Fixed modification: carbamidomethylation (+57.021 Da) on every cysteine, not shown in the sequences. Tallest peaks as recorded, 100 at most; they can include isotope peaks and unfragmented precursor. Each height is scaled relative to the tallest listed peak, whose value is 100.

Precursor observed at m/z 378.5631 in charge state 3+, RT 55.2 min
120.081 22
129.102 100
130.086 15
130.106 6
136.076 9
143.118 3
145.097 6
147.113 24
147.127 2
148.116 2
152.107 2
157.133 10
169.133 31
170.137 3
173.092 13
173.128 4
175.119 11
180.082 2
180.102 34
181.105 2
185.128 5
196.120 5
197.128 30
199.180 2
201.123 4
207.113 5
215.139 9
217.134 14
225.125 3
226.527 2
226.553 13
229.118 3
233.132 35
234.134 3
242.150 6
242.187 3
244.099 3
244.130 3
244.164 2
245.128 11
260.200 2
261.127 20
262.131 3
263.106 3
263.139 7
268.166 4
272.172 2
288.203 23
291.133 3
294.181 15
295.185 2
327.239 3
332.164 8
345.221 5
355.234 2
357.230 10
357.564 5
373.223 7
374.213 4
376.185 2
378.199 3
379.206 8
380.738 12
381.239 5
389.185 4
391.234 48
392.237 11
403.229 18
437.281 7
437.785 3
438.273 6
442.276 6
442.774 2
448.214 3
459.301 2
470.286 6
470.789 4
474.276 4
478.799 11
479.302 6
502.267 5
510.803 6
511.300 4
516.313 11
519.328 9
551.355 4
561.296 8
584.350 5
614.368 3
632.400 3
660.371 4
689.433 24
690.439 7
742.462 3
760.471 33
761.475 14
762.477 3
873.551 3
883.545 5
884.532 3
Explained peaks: 147.113 y1; 294.181 y2; 391.234 y3; 196.120 y3²⁺; 519.328 y4; 689.433 y6; 345.221 y6²⁺; 760.471 y7; 380.738 y7²⁺; 873.551 y8; 437.281 y8²⁺; 510.803 y9²⁺; 261.127 b2; 374.213 b3; 502.267 b5; 129.102 y1-H2O; 130.086 y1-NH3; 373.223 y3-H2O; 478.799 y9-CH4SO²⁺; 197.128 b2-CH4SO; 438.273 b5-CH4SO; 551.355 b6-CH4SO; 233.132 a2; 474.276 a5; 357.230 parent-CH4SO³⁺; 242.150 int LAG; 332.164 int M(+15.99)LA; 355.234 int LAGL; 389.185 int M(+15.99)LAG; 120.081 F immonium; 130.106 y1-H2O 13C; 148.116 y1 13C; 234.134 a2 13C; 262.131 b2 13C; 295.185 y2 13C; 357.564 parent-CH4SO³⁺ 13C; 381.239 y7²⁺ 13C; 392.237 y3 13C; 437.785 y8²⁺ 13C; 479.302 y9-CH4SO²⁺ 13C; 511.300 y9²⁺ 13C; 690.439 y6 13C; 761.475 y7 13C; 762.477 y7 13C2
Matches:
  IM(+15.99)LAGLKPFK - confident, 99%
Modifications: oxidation on M2 | Theoretical neutral mass: 1132.6678 Da | Error: -0.3 ppm | Bond coverage: 9 of 9 | Protein match: Cellobiose phosphorylase (Ferpe_0439, H9UAN6) | Location: 970-979 | Precursor neutral mass: 1132.667 Da | Stretches of unproven order: none

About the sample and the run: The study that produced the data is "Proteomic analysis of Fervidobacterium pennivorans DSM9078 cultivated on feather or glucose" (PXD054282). Organism(s): Fervidobacterium pennivorans DSM 9078. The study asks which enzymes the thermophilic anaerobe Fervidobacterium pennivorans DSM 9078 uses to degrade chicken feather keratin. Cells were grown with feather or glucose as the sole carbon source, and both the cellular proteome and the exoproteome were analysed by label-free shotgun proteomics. Sample details: strain: DSM 9078; genome: CP003260. Peptides were generated by digestion with trypsin. MS instrument: Orbitrap Exploris 480.